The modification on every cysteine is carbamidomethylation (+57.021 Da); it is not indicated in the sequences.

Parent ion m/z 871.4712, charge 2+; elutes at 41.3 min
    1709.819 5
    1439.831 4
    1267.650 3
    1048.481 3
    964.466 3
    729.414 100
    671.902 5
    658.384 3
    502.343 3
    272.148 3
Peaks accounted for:
m/z 658.384: y5
m/z 729.414: y6 +A
Top hit: IQGEVETQKALQELR
Match confidence: 60%
Neutral mass: 1740.928 Da

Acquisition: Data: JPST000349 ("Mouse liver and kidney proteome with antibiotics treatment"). Source species: Mus musculus. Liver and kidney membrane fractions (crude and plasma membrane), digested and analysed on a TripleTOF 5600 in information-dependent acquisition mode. Sample conditions: material: liver. The peptides result from digestion with trypsin. Recorded on TripleTOF 5600.